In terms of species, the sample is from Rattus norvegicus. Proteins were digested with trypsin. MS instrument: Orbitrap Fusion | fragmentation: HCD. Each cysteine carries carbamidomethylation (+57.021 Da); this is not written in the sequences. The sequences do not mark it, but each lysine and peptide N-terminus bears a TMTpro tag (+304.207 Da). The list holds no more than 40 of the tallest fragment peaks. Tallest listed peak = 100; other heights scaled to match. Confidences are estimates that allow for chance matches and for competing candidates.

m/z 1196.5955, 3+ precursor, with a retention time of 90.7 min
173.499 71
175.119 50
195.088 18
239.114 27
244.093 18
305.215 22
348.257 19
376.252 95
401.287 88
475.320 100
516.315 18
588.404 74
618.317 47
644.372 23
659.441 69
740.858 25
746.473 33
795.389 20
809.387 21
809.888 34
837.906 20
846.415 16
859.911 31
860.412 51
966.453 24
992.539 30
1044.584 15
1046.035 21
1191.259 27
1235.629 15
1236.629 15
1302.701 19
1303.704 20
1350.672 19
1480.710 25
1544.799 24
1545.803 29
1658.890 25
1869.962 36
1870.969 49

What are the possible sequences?
AVLASMDNENMHTPDIGGQGTTSQAIQDIIR
Assignment confidence: very high

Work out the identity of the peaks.
175.119 [y1], 239.114 [int HT], 244.093 [int NE], 305.215 [intact tag], 348.257 [a1], 376.252 [b1], 401.287 [y3], 475.320 [b2], 516.315 [y4], 588.404 [b3], 644.372 [y5], 659.441 [b4], 746.473 [b5], 809.387 [b12++], 809.888 [b12++ M+1], 859.911 [b13++], 860.412 [b13++ M+1], 992.539 [b7], 1046.035 [y20-NH3++], 1235.629 [b9], 1236.629 [b9 M+1], 1302.701 [y12], 1303.704 [y12 M+1], 1480.710 [b11], 1544.799 [y15], 1545.803 [y15 M+1], 1869.962 [y18], 1870.969 [y18 M+1]

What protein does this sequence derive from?
Isocitrate dehydrogenase [NAD] subunit gamma 1, mitochondrial (Idh3g, P41565), residues 351 to 381.

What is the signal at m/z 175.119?
m/z 175.119: y1, the last residue (R), charge 1+.